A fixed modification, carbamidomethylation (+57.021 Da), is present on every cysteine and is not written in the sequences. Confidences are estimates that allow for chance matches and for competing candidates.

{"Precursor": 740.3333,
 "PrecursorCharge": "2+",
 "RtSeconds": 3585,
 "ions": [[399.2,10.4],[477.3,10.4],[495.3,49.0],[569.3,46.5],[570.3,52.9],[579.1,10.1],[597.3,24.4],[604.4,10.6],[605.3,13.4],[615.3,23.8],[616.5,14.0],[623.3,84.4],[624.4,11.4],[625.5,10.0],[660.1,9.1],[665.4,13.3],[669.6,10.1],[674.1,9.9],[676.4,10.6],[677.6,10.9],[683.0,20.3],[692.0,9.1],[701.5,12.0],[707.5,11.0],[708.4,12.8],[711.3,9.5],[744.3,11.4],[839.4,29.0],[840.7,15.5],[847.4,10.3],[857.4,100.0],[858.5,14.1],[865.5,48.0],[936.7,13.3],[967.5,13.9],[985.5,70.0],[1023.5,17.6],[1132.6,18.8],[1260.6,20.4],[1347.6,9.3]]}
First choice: ETPESAEIQFQSN (very strong)
Modifications: none
Formula: C62H94N16O26
Precursor error: -0.3 ppm
Matched intensity: 64%
Source protein: Phosphate acetyltransferase (pta, Q600E9)
Residues: 86-98
Protein's organism: Mesomycoplasma hyopneumoniae
Neutral mass: 1478.652 Da
Order taken from the database: E1-E4, S5-A6
Labelled peaks: 495.3 y4, 623.3 y5, 865.5 y7, 1023.5 y9, 615.3 b6, 744.3 b7, 857.4 b8, 985.5 b9, 1132.6 b10, 1260.6 b11, 1347.6 b12, 477.3 y4-H2O, 605.3 y5-H2O, 847.4 y7-H2O, 597.3 b6-H2O, 839.4 b8-H2O, 967.5 b9-H2O, 624.4 y5 isotope, 858.5 b8 isotope

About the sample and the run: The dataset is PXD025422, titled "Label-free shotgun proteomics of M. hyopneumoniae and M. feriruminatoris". Organisms in this study: Mesomycoplasma hyopneumoniae 232 and Mycoplasma feriruminatoris. Digestion protease: trypsin. The peptide ions were fragmented by CID; the mass spectrometer was LTQ Orbitrap Velos. MS2 resolution: low (0.5 m/z tolerance).